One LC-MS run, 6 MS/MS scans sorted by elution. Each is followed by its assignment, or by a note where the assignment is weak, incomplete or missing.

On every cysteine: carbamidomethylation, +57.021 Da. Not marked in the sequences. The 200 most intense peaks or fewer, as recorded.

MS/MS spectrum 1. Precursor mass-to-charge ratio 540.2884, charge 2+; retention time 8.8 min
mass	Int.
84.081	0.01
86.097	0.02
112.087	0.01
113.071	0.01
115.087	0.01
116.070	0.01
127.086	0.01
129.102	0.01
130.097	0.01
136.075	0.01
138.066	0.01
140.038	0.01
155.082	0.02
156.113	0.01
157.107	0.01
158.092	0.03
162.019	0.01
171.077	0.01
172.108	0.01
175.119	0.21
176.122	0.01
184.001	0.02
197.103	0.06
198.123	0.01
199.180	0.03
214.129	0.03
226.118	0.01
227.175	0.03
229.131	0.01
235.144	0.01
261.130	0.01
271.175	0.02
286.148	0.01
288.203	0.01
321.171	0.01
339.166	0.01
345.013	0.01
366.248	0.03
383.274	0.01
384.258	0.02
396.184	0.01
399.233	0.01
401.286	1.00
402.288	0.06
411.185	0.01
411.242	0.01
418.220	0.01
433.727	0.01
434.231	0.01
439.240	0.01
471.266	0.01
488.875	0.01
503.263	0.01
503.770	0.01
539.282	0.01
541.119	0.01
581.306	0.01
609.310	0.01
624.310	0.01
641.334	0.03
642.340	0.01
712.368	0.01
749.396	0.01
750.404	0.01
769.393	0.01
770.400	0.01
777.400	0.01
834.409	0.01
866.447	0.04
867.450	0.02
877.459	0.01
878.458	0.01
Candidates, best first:
1. GRPGAP(ox)GPAGAR - outside chance
Assigned peaks:
- 175.119: y1
- 471.266: y5
- 641.334: y7
- 321.171: y7²⁺
- 712.368: y8
- 769.393: y9
- 866.447: y10
- 433.727: y10²⁺
- 214.129: b2
- 439.240: b5
- 609.310: b7
- 777.400: b9
- 157.107: y1-H2O
- 158.092: y1-NH3
- 229.131: y2-NH3
- 286.148: y3-NH3
- 624.310: y7-NH3
- 503.263: y11-NH3²⁺
- 197.103: b2-NH3
- 226.118: internal PGA
- 339.166: internal PGAP(ox)
- 396.184: internal PGAP(ox)G
- 112.087: immonium R-NH3
- 176.122: y1 isotope
- 434.231: y10²⁺ isotope
- 642.340: y7 isotope
- 770.400: y9 isotope
- 867.450: y10 isotope

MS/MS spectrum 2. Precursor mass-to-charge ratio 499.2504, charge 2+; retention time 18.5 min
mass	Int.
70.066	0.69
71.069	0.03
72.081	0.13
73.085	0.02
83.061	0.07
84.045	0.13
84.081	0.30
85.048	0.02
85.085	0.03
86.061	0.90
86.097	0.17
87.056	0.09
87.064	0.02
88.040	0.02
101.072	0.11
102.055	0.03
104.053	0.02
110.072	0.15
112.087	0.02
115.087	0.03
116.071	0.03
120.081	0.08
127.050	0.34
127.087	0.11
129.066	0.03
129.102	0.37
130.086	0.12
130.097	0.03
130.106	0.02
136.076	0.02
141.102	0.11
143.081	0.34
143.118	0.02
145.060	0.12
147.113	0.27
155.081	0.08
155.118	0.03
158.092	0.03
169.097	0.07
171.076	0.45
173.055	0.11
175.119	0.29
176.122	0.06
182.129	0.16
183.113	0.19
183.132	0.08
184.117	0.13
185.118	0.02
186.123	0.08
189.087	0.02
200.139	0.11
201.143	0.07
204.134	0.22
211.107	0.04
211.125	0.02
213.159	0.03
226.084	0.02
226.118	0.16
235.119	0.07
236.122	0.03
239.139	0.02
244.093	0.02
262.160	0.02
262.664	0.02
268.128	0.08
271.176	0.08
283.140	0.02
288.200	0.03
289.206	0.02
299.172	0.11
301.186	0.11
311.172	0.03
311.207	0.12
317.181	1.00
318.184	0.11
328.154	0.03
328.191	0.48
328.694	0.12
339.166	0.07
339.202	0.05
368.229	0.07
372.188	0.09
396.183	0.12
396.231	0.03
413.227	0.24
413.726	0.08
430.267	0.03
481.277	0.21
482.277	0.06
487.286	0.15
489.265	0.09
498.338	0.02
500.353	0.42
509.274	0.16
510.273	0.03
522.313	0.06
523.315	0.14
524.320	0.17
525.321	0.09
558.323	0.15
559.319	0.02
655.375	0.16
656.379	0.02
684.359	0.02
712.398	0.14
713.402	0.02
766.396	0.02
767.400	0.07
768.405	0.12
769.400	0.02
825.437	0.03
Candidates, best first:
1. GDP(ox)GPAGLP(ox)GK - favoured
Assigned peaks:
- 147.113: y1
- 204.134: y2
- 317.181: y3
- 430.267: y4
- 487.286: y5
- 558.323: y6
- 655.375: y7
- 328.191: y7²⁺
- 712.398: y8
- 825.437: y9
- 413.227: y9²⁺
- 173.055: b2
- 129.102: y1-H2O
- 130.086: y1-NH3
- 186.123: y2-H2O
- 299.172: y3-H2O
- 145.060: a2
- 226.118: internal GPA
- 268.128: internal P(ox)GP
- 283.140: internal GPAG
- 339.166: internal P(ox)GPA
- 339.202: internal PAGL
- 509.274: internal P(ox)GPAGL
- 70.066: immonium P
- 84.081: immonium K-NH3
- 86.097: immonium L/I
- 88.040: immonium D
- 71.069: immonium P isotope
- 85.085: immonium K-NH3 isotope
- 130.106: y1-H2O isotope
- 318.184: y3 isotope
- 328.694: y7²⁺ isotope
- 413.726: y9²⁺ isotope
- 510.273: internal P(ox)GPAGL isotope
- 656.379: y7 isotope
- 713.402: y8 isotope

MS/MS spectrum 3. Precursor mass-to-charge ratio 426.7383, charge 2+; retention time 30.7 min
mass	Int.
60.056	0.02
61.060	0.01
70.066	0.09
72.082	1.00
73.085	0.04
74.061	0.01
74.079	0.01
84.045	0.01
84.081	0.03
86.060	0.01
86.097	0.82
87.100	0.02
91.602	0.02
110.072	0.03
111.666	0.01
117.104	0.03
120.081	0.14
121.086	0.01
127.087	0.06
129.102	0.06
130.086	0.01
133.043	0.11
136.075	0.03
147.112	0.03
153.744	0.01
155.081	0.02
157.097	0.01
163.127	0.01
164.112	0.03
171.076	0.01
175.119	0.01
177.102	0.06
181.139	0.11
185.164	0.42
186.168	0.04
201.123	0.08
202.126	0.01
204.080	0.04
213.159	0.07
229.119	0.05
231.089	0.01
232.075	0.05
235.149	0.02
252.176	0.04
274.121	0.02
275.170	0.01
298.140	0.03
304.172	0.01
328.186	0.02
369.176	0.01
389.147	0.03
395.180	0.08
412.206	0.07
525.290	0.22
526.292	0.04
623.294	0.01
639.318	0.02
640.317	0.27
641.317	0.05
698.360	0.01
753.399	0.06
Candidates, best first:
1. VLDGVMGR(+6) - probable
Assigned peaks:
- 181.139: y1
- 525.290: y5
- 640.317: y6
- 753.399: y7
- 213.159: b2
- 328.186: b3
- 163.127: y1-H2O
- 164.112: y1-NH3
- 623.294: y6-NH3
- 185.164: a2
- 129.102: internal GV-CO
- 157.097: internal GV
- 201.123: internal LD-CO
- 229.119: internal LD
- 72.082: immonium V
- 86.097: immonium L/I
- 73.085: immonium V isotope
- 87.100: immonium L/I isotope
- 186.168: a2 isotope
- 202.126: internal LD-CO isotope
- 526.292: y5 isotope
- 641.317: y6 isotope

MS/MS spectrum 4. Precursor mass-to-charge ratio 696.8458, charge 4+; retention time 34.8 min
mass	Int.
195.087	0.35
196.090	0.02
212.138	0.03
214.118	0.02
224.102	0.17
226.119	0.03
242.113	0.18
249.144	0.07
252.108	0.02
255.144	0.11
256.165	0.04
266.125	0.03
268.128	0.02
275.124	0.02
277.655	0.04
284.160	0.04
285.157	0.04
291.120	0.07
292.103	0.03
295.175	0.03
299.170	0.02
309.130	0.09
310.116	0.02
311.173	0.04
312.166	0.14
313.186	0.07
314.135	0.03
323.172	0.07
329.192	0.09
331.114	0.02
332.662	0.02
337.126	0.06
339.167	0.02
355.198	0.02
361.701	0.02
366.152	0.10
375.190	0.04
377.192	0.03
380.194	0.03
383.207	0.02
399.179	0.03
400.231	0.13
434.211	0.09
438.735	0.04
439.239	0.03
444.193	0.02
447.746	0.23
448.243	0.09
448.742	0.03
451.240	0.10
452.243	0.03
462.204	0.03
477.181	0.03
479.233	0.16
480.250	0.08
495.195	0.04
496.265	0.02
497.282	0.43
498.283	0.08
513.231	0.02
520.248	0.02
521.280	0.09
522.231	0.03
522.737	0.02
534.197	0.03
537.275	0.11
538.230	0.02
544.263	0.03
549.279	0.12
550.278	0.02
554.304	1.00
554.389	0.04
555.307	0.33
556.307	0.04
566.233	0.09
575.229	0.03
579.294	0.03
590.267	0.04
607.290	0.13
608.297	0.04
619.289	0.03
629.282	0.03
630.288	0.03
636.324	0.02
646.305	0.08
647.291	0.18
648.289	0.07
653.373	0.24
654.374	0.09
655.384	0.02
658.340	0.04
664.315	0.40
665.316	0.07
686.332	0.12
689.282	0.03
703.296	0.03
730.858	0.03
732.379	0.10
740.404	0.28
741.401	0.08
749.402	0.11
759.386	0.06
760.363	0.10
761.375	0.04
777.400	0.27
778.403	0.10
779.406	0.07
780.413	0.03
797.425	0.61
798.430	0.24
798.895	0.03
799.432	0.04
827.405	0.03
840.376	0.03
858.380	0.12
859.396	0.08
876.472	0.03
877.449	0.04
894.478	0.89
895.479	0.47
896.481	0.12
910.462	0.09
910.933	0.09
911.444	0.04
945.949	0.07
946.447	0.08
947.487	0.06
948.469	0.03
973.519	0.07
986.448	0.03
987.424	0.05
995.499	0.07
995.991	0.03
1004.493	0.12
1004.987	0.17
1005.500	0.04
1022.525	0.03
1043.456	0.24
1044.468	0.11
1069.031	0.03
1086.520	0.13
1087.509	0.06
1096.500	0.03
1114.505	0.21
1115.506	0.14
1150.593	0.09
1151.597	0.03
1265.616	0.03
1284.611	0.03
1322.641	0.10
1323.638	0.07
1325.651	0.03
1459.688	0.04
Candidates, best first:
1. GHNGLQGLP(ox)GIAGHHGDQGAPGSVGPAGPR - favoured
Assigned peaks:
- 329.192: y3
- 400.231: y4
- 497.282: y5
- 249.144: y5²⁺
- 554.304: y6
- 277.655: y6²⁺
- 653.373: y7
- 740.404: y8
- 797.425: y9
- 894.478: y10
- 447.746: y10²⁺
- 1022.525: y12
- 1150.593: y13
- 1265.616: y14
- 1322.641: y15
- 1459.688: y16
- 798.895: y17²⁺
- 827.405: y18²⁺
- 1004.493: y22²⁺
- 195.087: b2
- 309.130: b3
- 366.152: b4
- 479.233: b5
- 607.290: b6
- 664.315: b7
- 332.662: b7²⁺
- 777.400: b8
- 1325.651: b14
- 945.949: b20²⁺
- 255.144: y2-NH3
- 312.166: y3-NH3
- 383.207: y4-NH3
- 480.250: y5-NH3
- 537.275: y6-NH3
- 361.701: y8-H2O²⁺
- 876.472: y10-H2O
- 877.449: y10-NH3
- 438.735: y10-H2O²⁺
- 910.462: y20-H2O²⁺
- 910.933: y20-NH3²⁺
- 995.499: y22-H2O²⁺
- 291.120: b3-H2O
- 292.103: b3-NH3
- 462.204: b5-NH3
- 590.267: b6-NH3
- 646.305: b7-H2O
- 647.291: b7-NH3
- 759.386: b8-H2O
- 760.363: b8-NH3
- 380.194: b8-H2O²⁺
- 451.240: a5
- 636.324: a7
- 749.402: a8
- 224.102: internal PGS-H2O
- 226.119: internal GAP
- 242.113: internal PGS
- 252.108: internal HN
- 266.125: internal AGH
- 275.124: internal HH
- 284.160: internal GLP(ox)
- 285.157: internal NGL
- 299.170: internal GLQ
- 310.116: internal HGD
- 323.172: internal PAGP
- 355.198: internal P(ox)GIA
- 549.279: internal P(ox)GIAGH
- 196.090: b2 isotope
- 439.239: y10-H2O²⁺ isotope
- 448.243: y10²⁺ isotope
- 448.742: y10²⁺ 2nd isotope
- 452.243: a5 isotope
- 498.283: y5 isotope
- 550.278: internal P(ox)GIAGH isotope
- 555.307: y6 isotope
- 556.307: y6 2nd isotope
- 608.297: b6 isotope
- 648.289: b7-NH3 isotope
- 654.374: y7 isotope
- 665.316: b7 isotope
- 741.401: y8 isotope
- 778.403: b8 isotope
- 779.406: b8 2nd isotope
- 780.413: b8 3rd isotope
- 798.430: y9 isotope
- 799.432: y9 2nd isotope
- 895.479: y10 isotope
- 896.481: y10 2nd isotope
- 946.447: b20²⁺ isotope
- 1004.987: y22²⁺ isotope
- 1151.597: y13 isotope
- 1323.638: y15 isotope

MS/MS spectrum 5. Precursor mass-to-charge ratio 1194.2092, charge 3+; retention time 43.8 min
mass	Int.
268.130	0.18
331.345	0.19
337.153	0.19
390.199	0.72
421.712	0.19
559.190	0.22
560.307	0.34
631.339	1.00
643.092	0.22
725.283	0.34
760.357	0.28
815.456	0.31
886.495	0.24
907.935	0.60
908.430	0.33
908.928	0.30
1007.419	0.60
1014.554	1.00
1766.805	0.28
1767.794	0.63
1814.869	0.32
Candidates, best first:
1. GSEGSP(ox)GHPGQP(ox)GPPGPP(ox)GAP(ox)GPCCGGVGAAAIAGIGGEK - outside chance
2. GSEGSP(ox)GHPGQP(ox)GPP(ox)GPPGAP(ox)GPCCGGVGAAAIAGIGGEK - outside chance
The fragments leave the site open.
Assigned peaks (first sequence):
- 390.199: y4
- 560.307: y6
- 631.339: y7
- 815.456: y9
- 886.495: y10
- 1014.554: y12
- 1814.869: y20
- 907.935: y20²⁺
- 725.283: b8
- 1007.419: b11
- 1766.805: b20
- 268.130: internal P(ox)GP
- 908.430: y20²⁺ isotope
- 908.928: y20²⁺ 2nd isotope

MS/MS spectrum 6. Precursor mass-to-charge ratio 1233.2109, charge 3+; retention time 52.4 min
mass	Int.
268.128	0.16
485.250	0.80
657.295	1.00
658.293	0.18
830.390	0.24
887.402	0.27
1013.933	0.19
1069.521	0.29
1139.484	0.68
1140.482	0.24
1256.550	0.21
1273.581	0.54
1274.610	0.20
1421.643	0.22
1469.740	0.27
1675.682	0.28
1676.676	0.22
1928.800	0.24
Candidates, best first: none found

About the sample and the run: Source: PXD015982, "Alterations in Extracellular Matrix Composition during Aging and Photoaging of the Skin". Sample source (organism): Homo sapiens. The study examines how intrinsic aging and photoaging change the proteomic composition of the human dermal extracellular matrix. Skin from six donors in two groups (likely young and aged) was sampled at the hip, the inner arm (sun-protected) and the forearm (sun-exposed). Each sample was split into sequential cellular, soluble ECM and insoluble ECM fractions, which were analysed separately. Sample conditions: material: skin, forearm (sun-exposed). Cleaved with trypsin. Instrument = LTQ Orbitrap Velos.